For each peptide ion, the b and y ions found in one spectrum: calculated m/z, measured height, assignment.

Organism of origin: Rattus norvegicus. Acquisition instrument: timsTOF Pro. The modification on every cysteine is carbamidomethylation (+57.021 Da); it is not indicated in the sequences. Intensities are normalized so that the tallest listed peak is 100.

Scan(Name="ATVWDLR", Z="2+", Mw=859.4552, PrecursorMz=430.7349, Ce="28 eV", peaks={288.203: (84, "y2"), 403.230: (38, "y3"), 589.309: (98, "y4"), 688.378: (100, "y5"), 789.425: (40, "y6")})

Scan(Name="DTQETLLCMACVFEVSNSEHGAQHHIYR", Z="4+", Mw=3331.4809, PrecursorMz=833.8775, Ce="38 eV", peaks={575.231: (50, "b5"), 588.325: (27, "y4"), 688.315: (53, "b6"), 801.399: (49, "b7"), 817.893: (78, "y14++"), 853.443: (26, "y6"), 955.948: (53, "y16++"), 1005.482: (100, "y17++"), 1085.498: (57, "y18++"), 1121.016: (55, "y19++")})

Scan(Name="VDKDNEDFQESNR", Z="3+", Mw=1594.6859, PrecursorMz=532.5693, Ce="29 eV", peaks={317.151: (10, "y5++"), 351.159: (15, "b6++"), 376.194: (19, "y3"), 390.685: (22, "y6++"), 408.672: (21, "b7++"), 458.225: (13, "b4"), 505.237: (93, "y4"), 546.236: (12, "b9++"), 572.267: (17, "b5"), 610.757: (14, "b10++"), 633.295: (100, "y5"), 691.303: (39, "y11++"), 701.310: (8, "b6"), 711.294: (5, "b12++"), 748.816: (32, "y12++"), 780.363: (22, "y6"), 816.337: (40, "b7"), 895.390: (2, "y7"), 963.405: (25, "b8"), 1024.433: (9, "y8"), 1091.464: (10, "b9"), 1253.503: (11, "y10")})